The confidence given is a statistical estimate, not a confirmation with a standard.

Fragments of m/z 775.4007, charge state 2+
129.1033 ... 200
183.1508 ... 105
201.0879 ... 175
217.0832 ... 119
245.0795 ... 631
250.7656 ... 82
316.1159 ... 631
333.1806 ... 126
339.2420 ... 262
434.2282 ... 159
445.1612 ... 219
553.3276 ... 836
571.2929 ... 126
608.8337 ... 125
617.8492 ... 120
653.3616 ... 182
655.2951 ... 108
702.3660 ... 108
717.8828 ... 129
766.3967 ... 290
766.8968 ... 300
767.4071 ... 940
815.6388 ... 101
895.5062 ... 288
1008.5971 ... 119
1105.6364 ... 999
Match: DEAEPLKPVHTGEK
Match probability: 99%
Alternatives: none
Modified residues: none
Molecular formula: C67H108N18O24
Explained intensity: 95%
Protein's organism: Acididesulfobacillus acetoxydans
Matched peaks: y(3) = 333.1806, y(4) = 434.2282, y(5) = 571.2929, y(7) = 767.4071, y(8) = 895.5062, y(9) = 1008.5971, y(10) = 1105.6364, y(10)++ = 553.3276, y(11)++ = 617.8492, y(12)++ = 653.3616, y(13)++ = 717.8828, b(2) = 245.0795, b(3) = 316.1159, b(4) = 445.1612, b(6) = 655.2951, y(1)-H2O = 129.1033, y(11)-H2O++ = 608.8337, a(2) = 217.0832, p-H2O++ = 766.3967, p-NH3++ = 766.8968, internal EA = 201.0879, internal PLK = 339.2420

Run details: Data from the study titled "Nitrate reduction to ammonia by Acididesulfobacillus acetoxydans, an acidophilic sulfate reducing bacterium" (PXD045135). The sample derives from Acididesulfobacillus acetoxydans. Protease: trypsin. Acquired on Orbitrap Exploris 480 with HCD.